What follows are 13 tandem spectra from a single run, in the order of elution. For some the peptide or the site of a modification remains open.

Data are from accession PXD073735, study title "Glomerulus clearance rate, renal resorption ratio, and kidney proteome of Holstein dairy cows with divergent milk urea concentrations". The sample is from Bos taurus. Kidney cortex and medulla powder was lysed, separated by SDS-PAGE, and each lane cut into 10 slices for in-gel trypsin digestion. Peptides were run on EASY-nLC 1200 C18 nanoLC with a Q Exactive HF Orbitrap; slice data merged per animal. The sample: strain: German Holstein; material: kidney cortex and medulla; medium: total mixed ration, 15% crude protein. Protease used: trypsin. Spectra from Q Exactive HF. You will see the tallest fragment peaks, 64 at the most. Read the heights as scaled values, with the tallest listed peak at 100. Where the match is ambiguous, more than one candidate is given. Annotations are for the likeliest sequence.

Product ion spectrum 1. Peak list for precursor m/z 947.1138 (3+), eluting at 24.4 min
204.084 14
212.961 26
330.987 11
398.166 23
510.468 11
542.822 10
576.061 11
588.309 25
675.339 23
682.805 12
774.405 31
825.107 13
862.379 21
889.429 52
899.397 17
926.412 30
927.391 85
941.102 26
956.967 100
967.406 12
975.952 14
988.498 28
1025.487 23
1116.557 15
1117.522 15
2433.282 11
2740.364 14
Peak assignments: b4 = 398.17; y5 = 588.31; y6 = 675.34; b12^2 = 682.81; y7 = 774.41; b16^2 = 862.38; y8 = 889.43; a8 = 899.40; b17^2 = 926.41; b8 = 927.39; precursor-18^3 = 941.10; y18^2 = 956.97; b18^2 = 975.95; y9 = 988.50; y19^2 = 1025.49; y10 = 1116.56; b21-18^2 = 1117.52
First choice: PGQDTYQHPPKDSSGQQVDVSPTSQR (90%)
Matched intensity: 80%; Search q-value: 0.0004

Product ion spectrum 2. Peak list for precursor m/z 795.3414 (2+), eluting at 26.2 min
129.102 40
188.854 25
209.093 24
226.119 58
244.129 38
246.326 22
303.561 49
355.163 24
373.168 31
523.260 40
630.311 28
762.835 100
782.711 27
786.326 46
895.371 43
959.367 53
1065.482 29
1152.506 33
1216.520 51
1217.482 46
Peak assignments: b2-18 = 226.12; b2 = 244.13; b3-18 = 355.16; b3 = 373.17; y5 = 523.26; b6 = 630.31; precursor-64^2 = 762.84; precursor-17^2 = 786.33; y8-64 = 895.37; y8 = 959.37; y10-64 = 1065.48; y11-64 = 1152.51; y11 = 1216.52
First choice: DKESGIC[Propionamide]M[Oxidation]DSGGFR picked at isotope +1 (90%)
Matched intensity: 71%; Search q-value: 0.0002

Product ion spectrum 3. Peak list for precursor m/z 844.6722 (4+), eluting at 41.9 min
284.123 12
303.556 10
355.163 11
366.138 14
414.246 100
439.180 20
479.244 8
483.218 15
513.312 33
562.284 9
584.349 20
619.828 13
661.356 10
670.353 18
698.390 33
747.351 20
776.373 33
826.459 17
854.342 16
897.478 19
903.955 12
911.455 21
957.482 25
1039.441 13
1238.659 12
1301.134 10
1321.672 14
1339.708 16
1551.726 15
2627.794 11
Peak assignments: int PGE = 284.12; y4 = 414.25; int PPED = 439.18; b9^2 = 479.24; int PGEAGA = 483.22; y5 = 513.31; b5 = 562.28; y6 = 584.35; b12^2 = 619.83; b13-18^2 = 661.36; b13^2 = 670.35; y7 = 698.39; b7 = 747.35; y15^2 = 776.37; y8 = 826.46; y9 = 897.48; b19^2 = 911.46; b9 = 957.48; b12 = 1238.66; b13 = 1339.71; y15 = 1551.73
First choice: LHSSHGQPLPLATPGEAGAPPEDSEAQNAVPAAR picked at isotope +3 (90%)
Matched intensity: 81%; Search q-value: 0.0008

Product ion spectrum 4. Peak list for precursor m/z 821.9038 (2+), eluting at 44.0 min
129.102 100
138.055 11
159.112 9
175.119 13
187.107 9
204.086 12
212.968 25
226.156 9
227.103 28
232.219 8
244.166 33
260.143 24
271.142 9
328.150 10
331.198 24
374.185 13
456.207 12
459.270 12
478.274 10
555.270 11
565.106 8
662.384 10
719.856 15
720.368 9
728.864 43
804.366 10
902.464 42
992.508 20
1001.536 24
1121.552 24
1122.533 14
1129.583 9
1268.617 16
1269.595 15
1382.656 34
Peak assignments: y1-18 = 129.10; y2-18 = 226.16; y2 = 244.17; b2 = 260.14; y3 = 331.20; b3 = 374.19; y4 = 478.27; y6 = 662.38; y9 = 992.51; y10 = 1121.55; y11 = 1268.62; y12 = 1382.66
First choice: MKNFETNDLAFSPK picked at isotope +1 (99%)
Matched intensity: 47%; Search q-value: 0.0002

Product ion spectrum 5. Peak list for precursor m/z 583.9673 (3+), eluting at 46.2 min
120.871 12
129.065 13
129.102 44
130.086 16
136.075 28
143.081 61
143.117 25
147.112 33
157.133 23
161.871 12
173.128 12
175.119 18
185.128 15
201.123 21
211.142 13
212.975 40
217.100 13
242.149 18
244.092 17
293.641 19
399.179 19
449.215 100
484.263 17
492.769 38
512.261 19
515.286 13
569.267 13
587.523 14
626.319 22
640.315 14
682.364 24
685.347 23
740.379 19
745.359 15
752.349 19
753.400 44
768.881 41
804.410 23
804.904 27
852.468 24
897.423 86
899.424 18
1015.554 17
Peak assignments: y1-18 = 129.10; y1-17 = 130.09; y1 = 147.11; int GIA = 242.15; y5^2 = 293.64; b4 = 399.18; y4 = 449.22; a5 = 484.26; b5 = 512.26; b7 = 682.36; y6 = 685.35; b8 = 753.40; b9 = 852.47; y8 = 897.42
First choice: GFGHIGIAVPDVHGAC[Propionamide]K picked at isotope +1 (99%)
Matched intensity: 44%; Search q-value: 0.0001

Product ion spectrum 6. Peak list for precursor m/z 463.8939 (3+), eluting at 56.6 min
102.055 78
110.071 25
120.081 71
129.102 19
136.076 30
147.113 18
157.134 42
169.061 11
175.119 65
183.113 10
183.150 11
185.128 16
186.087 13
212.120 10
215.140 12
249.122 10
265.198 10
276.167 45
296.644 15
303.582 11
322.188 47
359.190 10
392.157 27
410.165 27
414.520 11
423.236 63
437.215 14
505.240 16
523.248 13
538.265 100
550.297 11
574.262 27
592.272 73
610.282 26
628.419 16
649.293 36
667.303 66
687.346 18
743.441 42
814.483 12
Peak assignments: Imm-E = 102.06; Imm-H = 110.07; Imm-F = 120.08; y1 = 175.12; y3^2 = 212.12; int FT = 249.12; y2 = 276.17; b5-18^2 = 296.64; b3-18 = 392.16; b3 = 410.17; y3 = 423.24; b4-18 = 505.24; b4 = 523.25; y4 = 538.27; b5-18 = 592.27; b5 = 610.28; y5-18 = 649.29; y5 = 667.30
First choice: E[Methyl]EHLSIEDFTR (45%); EE[Methyl]HLSIEDFTR (45%)

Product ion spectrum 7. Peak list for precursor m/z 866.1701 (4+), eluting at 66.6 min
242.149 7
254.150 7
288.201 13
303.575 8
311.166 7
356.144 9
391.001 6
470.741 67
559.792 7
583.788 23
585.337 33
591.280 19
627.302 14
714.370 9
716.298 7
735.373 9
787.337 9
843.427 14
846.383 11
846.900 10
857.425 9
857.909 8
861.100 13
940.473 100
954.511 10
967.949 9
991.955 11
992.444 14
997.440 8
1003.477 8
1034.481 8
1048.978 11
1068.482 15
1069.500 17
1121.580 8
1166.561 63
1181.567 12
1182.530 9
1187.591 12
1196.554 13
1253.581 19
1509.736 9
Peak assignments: int QL = 242.15; b3-18 = 254.15; y2 = 288.20; int EPE = 356.14; y8^2 = 470.74; y10^2 = 583.79; y5 = 585.34; y11^2 = 627.30; y6 = 714.37; b7 = 716.30; b8 = 787.34; y7 = 843.43; b17^2 = 846.38; y8 = 940.47; b19^2 = 991.96; y9 = 1069.50; y10 = 1166.56; y11 = 1253.58
First choice: ISAE[Methyl]DADAPSSPNSHVVYQLLSPEPEEPAELR (30%)

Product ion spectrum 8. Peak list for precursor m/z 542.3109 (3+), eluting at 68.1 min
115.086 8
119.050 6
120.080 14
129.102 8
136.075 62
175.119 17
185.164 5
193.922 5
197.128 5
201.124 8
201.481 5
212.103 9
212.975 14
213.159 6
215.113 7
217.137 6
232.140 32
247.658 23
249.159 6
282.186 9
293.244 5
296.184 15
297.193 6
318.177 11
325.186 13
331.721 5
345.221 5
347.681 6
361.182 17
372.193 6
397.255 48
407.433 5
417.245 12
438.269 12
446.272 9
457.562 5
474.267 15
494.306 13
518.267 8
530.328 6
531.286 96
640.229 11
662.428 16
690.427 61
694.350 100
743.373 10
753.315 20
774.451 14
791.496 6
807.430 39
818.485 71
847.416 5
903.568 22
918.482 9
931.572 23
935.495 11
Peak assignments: Imm-Y = 136.08; y1 = 175.12; int PV = 197.13; a2 = 213.16; y2-17 = 215.11; y2 = 232.14; b4^2 = 247.66; b5^2 = 296.18; int PVQ = 325.19; y6^2 = 347.68; y3 = 361.18; b3 = 397.26; int PVQI = 438.27; y4 = 474.27; b4 = 494.31; y5 = 531.29; b6 = 690.43; y6 = 694.35; y7 = 807.43; b7 = 818.49; b8 = 931.57; y8 = 935.50
First choice: [Formyl]-LVRPPVQIYGIEGR (85%)
Matched intensity: 70%; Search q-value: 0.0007

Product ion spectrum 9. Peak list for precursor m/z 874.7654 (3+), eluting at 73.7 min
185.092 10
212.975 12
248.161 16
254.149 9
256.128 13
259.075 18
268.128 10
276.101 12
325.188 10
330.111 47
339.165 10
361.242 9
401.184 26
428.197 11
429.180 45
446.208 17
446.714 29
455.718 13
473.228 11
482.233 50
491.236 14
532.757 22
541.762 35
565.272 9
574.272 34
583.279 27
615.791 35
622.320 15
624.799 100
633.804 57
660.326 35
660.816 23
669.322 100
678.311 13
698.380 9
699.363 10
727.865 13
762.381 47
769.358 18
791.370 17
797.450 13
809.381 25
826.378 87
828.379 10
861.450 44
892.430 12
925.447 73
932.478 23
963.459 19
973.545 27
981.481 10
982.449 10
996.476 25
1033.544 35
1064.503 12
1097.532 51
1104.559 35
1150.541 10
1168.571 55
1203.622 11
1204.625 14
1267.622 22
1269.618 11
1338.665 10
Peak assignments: y2 = 248.16; b2-17 = 259.08; b2 = 276.10; b3-17 = 330.11; y3 = 361.24; b4-18 = 428.20; b4-17 = 429.18; b4 = 446.21; y15-17^2 = 762.38; y6 = 769.36; b7-18 = 791.37; b7 = 809.38; y7 = 826.38; b8-18 = 892.43; y8 = 925.45; b9-18 = 963.46; b9 = 981.48; y9 = 996.48; b10-18 = 1064.50; y10 = 1097.53; y11-18 = 1150.54; y11 = 1168.57; y12 = 1267.62; y13 = 1338.67
First choice: QM[Oxidation]AVSYITATTTAVATAVGMNM[Dioxidation]LTK (55%); QM[Oxidation]AVSYITATTTAVATAVGM[Dioxidation]NMLTK (35%)

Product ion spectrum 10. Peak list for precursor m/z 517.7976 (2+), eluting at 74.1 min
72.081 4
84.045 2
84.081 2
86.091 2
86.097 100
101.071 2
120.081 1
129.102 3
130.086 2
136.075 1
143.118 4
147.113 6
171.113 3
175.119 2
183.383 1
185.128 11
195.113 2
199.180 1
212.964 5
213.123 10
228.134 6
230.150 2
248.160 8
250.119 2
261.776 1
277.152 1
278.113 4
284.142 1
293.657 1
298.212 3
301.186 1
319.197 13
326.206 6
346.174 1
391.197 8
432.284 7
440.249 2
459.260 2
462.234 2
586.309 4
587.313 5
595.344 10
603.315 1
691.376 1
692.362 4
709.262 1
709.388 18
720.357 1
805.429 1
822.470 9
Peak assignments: Imm-K-17 = 84.08; Imm-L/I = 86.10; y1-18 = 129.10; y1-17 = 130.09; Imm-Y = 136.08; y1 = 147.11; a2 = 185.13; b2-18 = 195.11; b2 = 213.12; int LN = 228.13; y2-18 = 230.15; y2 = 248.16; int NY-28 = 250.12; int YI = 277.15; int NY = 278.11; a3 = 298.21; y3-18 = 301.19; y3 = 319.20; b3 = 326.21; int LNY = 391.20; y4 = 432.28; b4 = 440.25; int NYIA = 462.23; y5 = 595.34; b5 = 603.32; y6-18 = 691.38; y6-17 = 692.36; y6 = 709.39; y7 = 822.47
First choice: [Formyl]-AILNYIATK (90%)
Matched intensity: 85%; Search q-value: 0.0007

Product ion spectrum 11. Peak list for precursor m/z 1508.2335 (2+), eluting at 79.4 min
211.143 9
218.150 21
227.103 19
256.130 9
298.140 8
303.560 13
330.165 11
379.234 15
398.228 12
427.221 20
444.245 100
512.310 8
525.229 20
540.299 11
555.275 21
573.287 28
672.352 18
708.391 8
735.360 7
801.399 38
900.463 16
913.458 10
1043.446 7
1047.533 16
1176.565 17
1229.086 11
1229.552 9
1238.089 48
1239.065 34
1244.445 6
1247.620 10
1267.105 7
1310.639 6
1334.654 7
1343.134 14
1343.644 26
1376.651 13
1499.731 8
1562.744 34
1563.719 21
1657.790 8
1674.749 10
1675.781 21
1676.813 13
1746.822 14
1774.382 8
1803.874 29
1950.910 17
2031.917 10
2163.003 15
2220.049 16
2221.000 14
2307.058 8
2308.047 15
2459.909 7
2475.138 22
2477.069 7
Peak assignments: int PL = 211.14; y2 = 218.15; int EP = 227.10; int PAS = 256.13; int PEA = 298.14; b3 = 330.17; int PLPA = 379.23; b4 = 427.22; y4 = 444.25; a5 = 512.31; int PASGPD = 525.23; b5 = 540.30; y5-18 = 555.28; y5 = 573.29; y6 = 672.35; b7 = 708.39; y7 = 801.40; y8 = 900.46; y9 = 1047.53; y10 = 1176.57; y24-18^2 = 1229.09; y24-17^2 = 1229.55; y24^2 = 1238.09; y11 = 1247.62; y26-17^2 = 1334.65; y26^2 = 1343.13; y26^2 iso1 = 1343.64; y12 = 1376.65; y14 = 1562.74; y15-18 = 1657.79; y15 = 1675.78; y16 = 1746.82; y17 = 1803.87; y18 = 1950.91; y20 = 2163.00; y21 = 2220.05; y22 = 2307.06; y22 iso1 = 2308.05; y24 = 2475.14
First choice: SLEPLPASGPDFGALGEEAEFVEVEPEAK picked at isotope +1 (99%)
Matched intensity: 79%; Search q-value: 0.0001

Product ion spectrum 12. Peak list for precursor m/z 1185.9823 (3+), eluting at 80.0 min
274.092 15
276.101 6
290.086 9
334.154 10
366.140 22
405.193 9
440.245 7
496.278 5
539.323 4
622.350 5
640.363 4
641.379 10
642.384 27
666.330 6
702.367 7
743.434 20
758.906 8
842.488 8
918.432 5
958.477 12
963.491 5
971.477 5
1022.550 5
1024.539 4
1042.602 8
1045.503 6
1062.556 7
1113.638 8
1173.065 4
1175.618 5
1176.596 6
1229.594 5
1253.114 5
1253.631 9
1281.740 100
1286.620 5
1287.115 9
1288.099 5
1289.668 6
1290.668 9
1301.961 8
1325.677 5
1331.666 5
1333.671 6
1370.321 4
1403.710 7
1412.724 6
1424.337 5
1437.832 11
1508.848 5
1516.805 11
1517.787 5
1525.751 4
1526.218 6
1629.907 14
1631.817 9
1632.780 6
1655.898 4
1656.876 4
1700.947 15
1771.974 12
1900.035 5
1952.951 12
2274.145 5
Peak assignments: int GAM[Oxidation] = 276.10; int PADVI = 496.28; y13^2 = 641.38; y6 = 642.38; b14^2 = 702.37; y7 = 743.43; b15^2 = 758.91; y8 = 842.49; b9 = 963.49; y10 = 1042.60; b10 = 1062.56; y11 = 1113.64; b12 = 1176.60; y13 = 1281.74; b13 = 1289.67; b13 iso1 = 1290.67; b14 = 1403.71; y15 = 1437.83; y16 = 1508.85; b15 = 1516.81; b16 = 1629.91; y17 = 1655.90; b17 = 1700.95; b18 = 1771.97; b20 = 1900.04
First choice: LLLADENGHVGGINLLAAGAM[Oxidation]AGVPAASLVTPADVIK picked at isotope +1 (99%)
Matched intensity: 55%; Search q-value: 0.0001

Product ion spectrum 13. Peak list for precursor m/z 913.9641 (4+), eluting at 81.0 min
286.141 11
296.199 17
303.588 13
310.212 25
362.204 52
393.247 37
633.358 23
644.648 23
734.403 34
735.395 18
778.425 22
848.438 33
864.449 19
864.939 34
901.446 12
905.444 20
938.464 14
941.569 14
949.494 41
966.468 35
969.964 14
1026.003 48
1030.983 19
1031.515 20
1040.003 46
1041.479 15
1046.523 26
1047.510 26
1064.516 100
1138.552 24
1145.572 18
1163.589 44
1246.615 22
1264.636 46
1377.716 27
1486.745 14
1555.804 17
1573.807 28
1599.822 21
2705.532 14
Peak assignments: int PVI = 310.21; y3 = 362.20; y6 = 633.36; y7 = 734.40; y15-18^2 = 778.43; y8 = 848.44; b15^2 = 864.45; y9 = 949.49; b17^2 = 966.47; b18-18^2 = 1030.98; b18^2 = 1040.00; y10-18 = 1046.52; y10-17 = 1047.51; y10 = 1064.52; y11-18 = 1145.57; y11 = 1163.59; y12-18 = 1246.62; y12 = 1264.64; y13 = 1377.72; b13 = 1486.75; b14 = 1599.82
First choice: LPDTVSAIMDRWTLQM[Oxidation]GFPVITVDTNTGTISQK picked at isotope +1 (85%)
Matched intensity: 64%; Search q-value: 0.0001